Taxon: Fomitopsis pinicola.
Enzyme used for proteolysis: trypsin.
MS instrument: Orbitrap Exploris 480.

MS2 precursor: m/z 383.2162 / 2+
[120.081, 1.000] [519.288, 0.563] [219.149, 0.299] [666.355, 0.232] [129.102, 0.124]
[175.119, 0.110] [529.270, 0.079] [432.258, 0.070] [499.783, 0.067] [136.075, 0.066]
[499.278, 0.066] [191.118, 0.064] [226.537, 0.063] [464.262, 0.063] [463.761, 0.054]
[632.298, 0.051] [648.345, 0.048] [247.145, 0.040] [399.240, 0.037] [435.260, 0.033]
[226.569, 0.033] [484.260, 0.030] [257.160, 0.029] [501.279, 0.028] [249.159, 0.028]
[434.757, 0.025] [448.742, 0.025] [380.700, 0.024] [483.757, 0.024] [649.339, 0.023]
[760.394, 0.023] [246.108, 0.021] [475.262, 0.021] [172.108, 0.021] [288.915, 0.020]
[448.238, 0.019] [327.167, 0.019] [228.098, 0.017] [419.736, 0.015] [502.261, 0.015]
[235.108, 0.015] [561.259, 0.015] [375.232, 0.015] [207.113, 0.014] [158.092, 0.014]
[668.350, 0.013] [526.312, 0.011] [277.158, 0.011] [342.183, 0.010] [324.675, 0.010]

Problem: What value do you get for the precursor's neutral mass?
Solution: Taking the proton mass 1.00728 off the m/z and then multiplying by 2 gives 764.418 Da.

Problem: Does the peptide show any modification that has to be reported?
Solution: No modifications to list.

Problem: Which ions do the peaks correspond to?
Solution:
ion	m/z
y1+	175.119
y3+	375.232
y4+	432.258
y5+	519.288
y6+	666.355
b2+	247.145
y1-NH3+	158.092
y2-NH3+	257.160
y5-H2O+	501.279
y5-NH3+	502.261
y6-H2O+	648.345
y6-NH3+	649.339
y6-H2O++	324.675
a2+	219.149
internal FS-CO	207.113
internal SGT-H2O	228.098
internal FS	235.108
internal SGT	246.108
F immonium	120.081

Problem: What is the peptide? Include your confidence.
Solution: VFSGTVR
Match confidence: 0.99
Close rivals: none

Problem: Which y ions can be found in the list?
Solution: y1, y3, y4, y5 and y6.

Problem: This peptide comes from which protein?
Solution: Elongation factor 2 (FOMPIDRAFT_1023239, S8E972, Fomitopsis schrenkii), residues 400 to 406.

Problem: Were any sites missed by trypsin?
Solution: No.

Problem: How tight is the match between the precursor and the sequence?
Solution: Calculation gives m/z 383.2163, hence an error of -0.3 ppm.